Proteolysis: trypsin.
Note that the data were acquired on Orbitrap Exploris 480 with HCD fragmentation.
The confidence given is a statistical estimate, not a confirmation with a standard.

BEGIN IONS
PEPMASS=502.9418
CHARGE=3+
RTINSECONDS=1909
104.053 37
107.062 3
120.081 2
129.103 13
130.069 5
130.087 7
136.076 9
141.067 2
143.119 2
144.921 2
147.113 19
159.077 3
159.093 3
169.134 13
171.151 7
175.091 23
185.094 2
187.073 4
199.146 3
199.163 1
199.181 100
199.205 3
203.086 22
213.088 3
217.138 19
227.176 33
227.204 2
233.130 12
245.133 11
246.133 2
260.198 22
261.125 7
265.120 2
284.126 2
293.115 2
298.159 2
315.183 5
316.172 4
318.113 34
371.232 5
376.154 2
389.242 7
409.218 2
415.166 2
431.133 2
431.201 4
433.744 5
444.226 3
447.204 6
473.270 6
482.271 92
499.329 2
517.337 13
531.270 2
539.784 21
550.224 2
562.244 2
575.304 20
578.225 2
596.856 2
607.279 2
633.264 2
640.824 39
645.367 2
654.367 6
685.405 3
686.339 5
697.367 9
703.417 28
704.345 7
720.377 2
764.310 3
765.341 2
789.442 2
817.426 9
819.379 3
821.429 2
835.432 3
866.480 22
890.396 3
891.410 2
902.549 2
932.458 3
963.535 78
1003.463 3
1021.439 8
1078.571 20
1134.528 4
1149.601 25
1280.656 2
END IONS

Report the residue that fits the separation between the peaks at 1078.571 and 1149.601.
Delta = 71.030; match: alanine (A) (residue mass 71.037).

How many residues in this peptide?
12 residues long.

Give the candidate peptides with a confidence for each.
LLMADPYWKELK
ID confidence: 0.99
Other contenders: none in contention

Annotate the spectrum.
- a2, 199.181
- y7++, 482.271
- y7, 963.535
- y10++, 640.824
- Imm-M, 104.053
- internal MAD, 318.113
- b2, 227.176
- y5, 703.417
- y9, 1149.601
- internal MA-CO, 175.091
- internal MA, 203.086
- y2, 260.198
- y6, 866.480
- y8++, 539.784
- y8, 1078.571
- y9++, 575.304
- internal LM-CO, 217.138
- y1, 147.113
- y4, 517.337
- y1-H2O, 129.103
- internal PY-CO, 233.130
- internal LM, 245.133
- internal PYWKEL, 817.426
- Imm-Y, 136.076
- y11++, 697.367
- internal PY, 261.125
- internal PYWKE, 704.345
- y1-NH3, 130.087
- y3, 389.242
- y7-H2O++, 473.270
- internal PYW, 447.204
- y3-H2O, 371.232
- internal WK, 315.183
- y6++, 433.744
- internal LMAD, 431.201
- internal AD, 187.073
- internal LMA, 316.172
- Imm-W, 159.093
- internal WKE, 444.226
- y5-H2O, 685.405
- internal AD-CO, 159.077
- internal DP, 213.088
- y8-NH3++, 531.270
- internal DPY, 376.154
- internal DP-CO, 185.094
- internal MADP, 415.166
- internal ADP, 284.126
- y4-H2O, 499.329

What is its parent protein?
Amino acid ABC transporter substrate-binding protein (C3Y92_06655, A0A4P6HIF3, Solidesulfovibrio carbinolicus), residues 234 to 245.

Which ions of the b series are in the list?
b2.

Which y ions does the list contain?
y1, y2, y3, y4, y5, y6, y7, y8, y9, y10 and y11.

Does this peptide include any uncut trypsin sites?
No cut occurred after K9, so the count is 1.